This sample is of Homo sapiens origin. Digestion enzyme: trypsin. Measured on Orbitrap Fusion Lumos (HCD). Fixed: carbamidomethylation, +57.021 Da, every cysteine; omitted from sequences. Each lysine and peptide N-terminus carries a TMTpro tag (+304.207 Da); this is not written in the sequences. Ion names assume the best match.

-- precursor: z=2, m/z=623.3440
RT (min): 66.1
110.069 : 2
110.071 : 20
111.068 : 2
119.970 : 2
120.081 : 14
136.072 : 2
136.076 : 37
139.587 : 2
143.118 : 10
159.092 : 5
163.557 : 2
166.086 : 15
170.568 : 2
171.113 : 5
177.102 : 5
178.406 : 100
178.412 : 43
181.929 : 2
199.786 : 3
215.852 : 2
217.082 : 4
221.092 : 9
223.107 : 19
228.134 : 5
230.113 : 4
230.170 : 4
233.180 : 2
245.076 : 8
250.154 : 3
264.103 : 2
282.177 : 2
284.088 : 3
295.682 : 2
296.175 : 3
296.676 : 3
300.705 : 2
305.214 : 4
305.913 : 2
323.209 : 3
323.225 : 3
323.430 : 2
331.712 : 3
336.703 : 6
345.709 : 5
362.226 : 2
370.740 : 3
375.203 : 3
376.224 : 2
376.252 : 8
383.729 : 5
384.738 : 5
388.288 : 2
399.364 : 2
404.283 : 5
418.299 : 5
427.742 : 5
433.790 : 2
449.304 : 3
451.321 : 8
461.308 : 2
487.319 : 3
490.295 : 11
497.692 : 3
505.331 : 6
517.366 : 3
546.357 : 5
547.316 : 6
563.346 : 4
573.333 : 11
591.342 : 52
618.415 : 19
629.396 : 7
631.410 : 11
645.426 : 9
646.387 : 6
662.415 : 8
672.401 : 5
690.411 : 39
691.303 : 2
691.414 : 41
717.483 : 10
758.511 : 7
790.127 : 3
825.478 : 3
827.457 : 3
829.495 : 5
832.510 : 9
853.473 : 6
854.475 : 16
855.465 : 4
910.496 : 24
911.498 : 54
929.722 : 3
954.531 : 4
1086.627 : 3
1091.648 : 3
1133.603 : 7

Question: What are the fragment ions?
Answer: y1 +F 166.086, y2 +G 223.107, b1 +A 376.252, b2 +N 490.295, b3 +T 591.342, b4 +V 690.411, b5 +Y 853.473, b6 +G 910.496, y4-H2O 375.203, b3-H2O 573.333, b4-H2O 672.401, a3 563.346, a4 662.415, a5 825.478, int. GLG 228.134, imm(F) 120.081, imm(Y) 136.076, whole tag 305.214

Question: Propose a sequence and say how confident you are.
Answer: ANTVYGLGF
Probability: 0.99
Close rivals: nothing close

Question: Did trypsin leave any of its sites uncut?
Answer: No missed cleavages.